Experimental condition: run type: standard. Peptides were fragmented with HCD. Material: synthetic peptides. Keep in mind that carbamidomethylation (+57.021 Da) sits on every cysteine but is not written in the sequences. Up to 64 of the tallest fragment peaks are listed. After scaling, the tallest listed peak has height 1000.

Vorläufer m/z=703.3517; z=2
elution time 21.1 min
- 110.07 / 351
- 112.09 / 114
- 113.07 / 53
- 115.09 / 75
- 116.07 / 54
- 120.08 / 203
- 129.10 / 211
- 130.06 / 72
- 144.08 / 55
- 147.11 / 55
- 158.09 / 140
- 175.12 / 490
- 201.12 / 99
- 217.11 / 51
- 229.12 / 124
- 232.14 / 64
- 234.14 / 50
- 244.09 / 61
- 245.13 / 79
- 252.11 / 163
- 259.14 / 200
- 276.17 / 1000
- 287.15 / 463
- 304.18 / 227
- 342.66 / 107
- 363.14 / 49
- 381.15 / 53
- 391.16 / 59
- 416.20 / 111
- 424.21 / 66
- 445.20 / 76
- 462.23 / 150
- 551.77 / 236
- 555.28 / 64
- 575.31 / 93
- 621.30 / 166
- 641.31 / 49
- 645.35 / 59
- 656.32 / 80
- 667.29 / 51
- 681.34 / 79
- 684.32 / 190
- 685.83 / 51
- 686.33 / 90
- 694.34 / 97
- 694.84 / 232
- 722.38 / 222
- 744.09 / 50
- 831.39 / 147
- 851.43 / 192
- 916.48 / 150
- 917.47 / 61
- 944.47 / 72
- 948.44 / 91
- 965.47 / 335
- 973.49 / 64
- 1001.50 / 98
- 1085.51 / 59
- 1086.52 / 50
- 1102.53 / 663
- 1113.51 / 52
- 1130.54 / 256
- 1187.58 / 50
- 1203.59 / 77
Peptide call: FRHNEFIGETR (confident)
Elemental formula: C62H92N20O18
Bond coverage: 9 of 10
Observed mass: 1404.689 Da
Order taken from the database: F1-R2
Assignments: {"110.07": "imm(H)", "112.09": "imm(R-NH3)", "120.08": "imm(F)", "158.09": "y1-NH3+", "175.12": "y1+", "244.09": "internal NE", "252.11": "internal HN", "259.14": "y2-NH3+", "276.17": "y2+", "287.15": "b2-NH3+", "304.18": "b2+", "342.66": "b5++", "363.14": "internal HNE-H2O", "381.15": "internal HNE", "391.16": "internal NEF", "416.20": "b6++", "424.21": "b3-NH3+", "445.20": "y4-NH3+", "462.23": "y4+", "551.77": "y9++", "555.28": "b4+", "575.31": "y5+", "621.30": "y10-NH3++", "667.29": "b5-NH3+", "684.32": "b5+", "694.84": "parent-NH3++", "722.38": "y6+", "831.39": "b6+", "851.43": "y7+", "916.48": "a7+", "944.47": "b7+", "948.44": "y8-NH3+", "965.47": "y8+", "1001.50": "b8+", "1085.51": "y9-NH3+", "1102.53": "y9+", "1113.51": "b9-NH3+", "1130.54": "b9+"}